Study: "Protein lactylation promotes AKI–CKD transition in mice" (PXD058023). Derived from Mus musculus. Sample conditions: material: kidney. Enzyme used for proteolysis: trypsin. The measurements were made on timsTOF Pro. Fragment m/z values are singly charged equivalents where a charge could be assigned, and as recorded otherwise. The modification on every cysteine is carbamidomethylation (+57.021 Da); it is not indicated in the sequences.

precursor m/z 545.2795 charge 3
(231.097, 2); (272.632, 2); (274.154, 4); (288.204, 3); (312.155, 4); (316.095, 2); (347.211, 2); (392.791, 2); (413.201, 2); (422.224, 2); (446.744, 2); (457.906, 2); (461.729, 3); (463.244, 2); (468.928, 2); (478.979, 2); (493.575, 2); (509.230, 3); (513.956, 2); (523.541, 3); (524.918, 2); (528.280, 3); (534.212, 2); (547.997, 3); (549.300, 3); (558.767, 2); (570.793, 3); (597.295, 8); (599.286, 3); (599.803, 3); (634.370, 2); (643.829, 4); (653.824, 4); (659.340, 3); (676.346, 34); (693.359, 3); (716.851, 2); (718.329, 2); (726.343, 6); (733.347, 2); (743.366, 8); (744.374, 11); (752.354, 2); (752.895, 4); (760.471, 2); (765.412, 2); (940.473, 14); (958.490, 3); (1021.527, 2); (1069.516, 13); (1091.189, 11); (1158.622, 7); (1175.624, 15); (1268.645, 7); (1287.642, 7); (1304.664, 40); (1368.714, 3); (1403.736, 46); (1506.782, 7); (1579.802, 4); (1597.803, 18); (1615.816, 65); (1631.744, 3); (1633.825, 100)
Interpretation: ETVEREK[hydroxyisobutyryl]EQMLR
Probability correct: 85%
Runners-up: something unlisted (confidence 15%)
Chemical formula: C67H116N20O25S
Theoretical neutral mass: 1632.8141 Da
Mass error: +1.6 ppm
Explained intensity: 61%
Bond coverage: 7 of 11
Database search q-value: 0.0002
Observed mass: 1632.817 Da
Order taken from the database: R5-K7, Q9-M10, L11-R12
Matched peaks:
1633.83  p
1403.74  y10
1304.66  y9
676.35  y5
1175.62  y8
940.47  b7-H2O
1069.52  b8-H2O
744.37  y11-NH3++
597.30  b5-H2O
1287.64  y9-NH3
726.34  b6-H2O
643.83  y9-H2O++
312.16  b3-H2O
752.90  y11++
274.15  y4++
693.36  y10-H2O++
958.49  b7
288.20  y2
599.29  b9-H2O++
231.10  b2